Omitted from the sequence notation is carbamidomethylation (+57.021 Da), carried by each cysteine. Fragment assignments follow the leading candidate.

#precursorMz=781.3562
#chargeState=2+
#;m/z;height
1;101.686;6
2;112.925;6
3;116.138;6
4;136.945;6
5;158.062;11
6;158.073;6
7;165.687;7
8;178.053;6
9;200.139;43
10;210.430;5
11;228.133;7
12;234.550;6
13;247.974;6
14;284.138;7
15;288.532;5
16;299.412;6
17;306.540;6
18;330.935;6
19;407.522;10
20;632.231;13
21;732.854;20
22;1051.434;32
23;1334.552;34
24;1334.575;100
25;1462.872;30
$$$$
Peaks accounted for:
- y11, 1334.58
- b2, 228.13
- a2, 200.14
Leading candidate: NIDDASQMDLFHR [0.60]

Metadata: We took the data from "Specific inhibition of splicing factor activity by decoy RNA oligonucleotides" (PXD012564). Source organism: Homo sapiens. Conditions of this sample: strain: HEK293; material: nuclear extract; extract: biotinylated RNA oligonucleotide pull-down. The protein sample was treated with trypsin for digestion. Measurements were performed with Q Exactive as the instrument. Processing: isotope clusters collapsed and converted to charge 1; other peaks left as measured.